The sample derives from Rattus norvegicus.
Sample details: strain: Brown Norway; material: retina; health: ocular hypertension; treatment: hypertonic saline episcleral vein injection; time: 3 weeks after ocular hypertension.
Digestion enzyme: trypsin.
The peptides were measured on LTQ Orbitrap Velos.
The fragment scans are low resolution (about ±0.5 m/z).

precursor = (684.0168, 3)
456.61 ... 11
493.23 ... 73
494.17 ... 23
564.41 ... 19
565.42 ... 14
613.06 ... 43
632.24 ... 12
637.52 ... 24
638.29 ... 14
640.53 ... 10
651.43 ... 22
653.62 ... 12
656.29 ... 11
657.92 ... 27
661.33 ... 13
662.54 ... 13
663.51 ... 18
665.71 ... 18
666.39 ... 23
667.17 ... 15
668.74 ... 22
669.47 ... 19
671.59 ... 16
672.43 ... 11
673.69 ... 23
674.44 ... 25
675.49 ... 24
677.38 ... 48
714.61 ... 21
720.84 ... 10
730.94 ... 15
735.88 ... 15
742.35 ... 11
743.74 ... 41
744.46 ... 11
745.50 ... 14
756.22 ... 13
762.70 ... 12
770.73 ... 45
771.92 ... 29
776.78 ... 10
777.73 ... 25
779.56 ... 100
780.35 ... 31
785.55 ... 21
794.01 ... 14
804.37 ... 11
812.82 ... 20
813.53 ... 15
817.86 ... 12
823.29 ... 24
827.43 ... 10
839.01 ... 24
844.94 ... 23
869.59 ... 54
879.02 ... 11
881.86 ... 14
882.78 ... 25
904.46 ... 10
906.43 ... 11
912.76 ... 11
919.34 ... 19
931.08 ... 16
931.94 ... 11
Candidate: SGGSGTGKGAVSAEQVIAGFNR
Certainty: 90%
Mods: none
Precursor error: +2.3 ppm
Share of listed intensity explained: 24%
Cleavages seen: 5 of 21
Protein: Prefoldin subunit 2 (Pfdn2, B0BN18)
Species: Rattus norvegicus
Order not fixed by the main ion series: S1-K8, G9-E14, Q15-V16, G19-R22
Matched peaks: 493.23 (y4), 494.17 (y4+i), 564.41 (y5), 632.24 (b8), 677.38 (y6), 743.74 (b17^2), 779.56 (b18^2), 904.46 (y8)